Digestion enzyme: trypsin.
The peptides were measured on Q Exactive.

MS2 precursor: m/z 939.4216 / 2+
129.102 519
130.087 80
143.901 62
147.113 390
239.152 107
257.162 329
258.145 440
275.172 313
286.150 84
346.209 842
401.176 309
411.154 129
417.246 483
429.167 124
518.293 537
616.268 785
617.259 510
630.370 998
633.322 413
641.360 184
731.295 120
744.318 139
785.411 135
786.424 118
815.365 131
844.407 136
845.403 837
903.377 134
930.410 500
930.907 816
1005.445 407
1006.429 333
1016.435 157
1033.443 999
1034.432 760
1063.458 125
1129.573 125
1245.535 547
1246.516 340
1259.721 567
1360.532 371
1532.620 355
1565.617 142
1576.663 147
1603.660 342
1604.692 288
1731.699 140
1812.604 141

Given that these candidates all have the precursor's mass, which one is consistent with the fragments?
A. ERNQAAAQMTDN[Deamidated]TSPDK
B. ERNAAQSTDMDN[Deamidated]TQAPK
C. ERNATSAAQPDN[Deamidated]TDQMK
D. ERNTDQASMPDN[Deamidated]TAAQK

D, which is ERNTDQASMPDN[Deamidated]TAAQK. Count the b and y ions that match: 3 for A, 3 for B, 3 for C and 19 for D.

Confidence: high, 98%
Ions assigned:
b(9): 1033.443
y(3): 346.209
y(8): 845.403
precursor-NH3^2: 930.907
b(5): 616.268
b(11): 1245.535
y(5): 518.293
y(1)-H2O: 129.102
precursor-H2O^2: 930.410
y(4): 417.246
y(2)-NH3: 258.145
y(6): 633.322
a(9): 1005.445
y(1): 147.113
b(12): 1360.532
b(14): 1532.620
b(15): 1603.660
y(2)-H2O: 257.162
y(2): 275.172
b(16): 1731.699
b(6): 744.318
b(7): 815.365
y(10): 1063.458
b(13)^2: 731.295
b(2): 286.150
y(1)-NH3: 130.087